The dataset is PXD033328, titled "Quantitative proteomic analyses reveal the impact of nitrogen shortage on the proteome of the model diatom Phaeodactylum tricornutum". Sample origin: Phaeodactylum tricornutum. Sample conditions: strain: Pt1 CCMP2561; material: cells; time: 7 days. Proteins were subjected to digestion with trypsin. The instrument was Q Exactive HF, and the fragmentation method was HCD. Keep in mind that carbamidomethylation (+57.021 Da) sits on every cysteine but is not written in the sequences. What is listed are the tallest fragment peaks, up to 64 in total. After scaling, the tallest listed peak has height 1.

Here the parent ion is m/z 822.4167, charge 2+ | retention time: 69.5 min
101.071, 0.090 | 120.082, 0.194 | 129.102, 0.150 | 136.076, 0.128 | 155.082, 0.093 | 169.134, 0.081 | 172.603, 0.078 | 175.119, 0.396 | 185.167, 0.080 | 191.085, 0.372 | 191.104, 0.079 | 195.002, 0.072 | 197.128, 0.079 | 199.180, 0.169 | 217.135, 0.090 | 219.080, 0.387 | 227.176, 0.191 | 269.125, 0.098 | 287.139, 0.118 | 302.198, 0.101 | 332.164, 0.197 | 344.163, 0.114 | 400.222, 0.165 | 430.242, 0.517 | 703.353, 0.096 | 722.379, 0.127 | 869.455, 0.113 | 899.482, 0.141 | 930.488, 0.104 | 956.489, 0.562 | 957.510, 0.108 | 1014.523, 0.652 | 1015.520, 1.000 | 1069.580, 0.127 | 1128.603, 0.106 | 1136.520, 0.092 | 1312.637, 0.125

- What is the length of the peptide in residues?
  A total of 15 residues.

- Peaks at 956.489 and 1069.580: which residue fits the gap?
  The peaks are 113.091 apart, matching leucine or isoleucine (L/I) with residue mass 113.084.

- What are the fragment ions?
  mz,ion
956.49,y9
430.24,y4
175.12,y1
219.08,b2
191.09,a2
332.16,b3
899.48,y8
1069.58,y10
703.35,y6
155.08,b2-64
101.07,imm(Q)

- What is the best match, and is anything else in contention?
  M[Oxidation]ALQDLGPVCIPGTR
Reliability: 99%

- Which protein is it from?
  PLD phosphodiesterase domain-containing protein (PHATRDRAFT_46400, B7G133), residues 333 to 347.

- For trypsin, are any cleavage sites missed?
  The peptide contains none.

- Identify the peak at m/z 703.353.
  The ion y6 gives the peak at m/z 703.353; it corresponds to the last 6 residues (CIPGTR), charge 1+.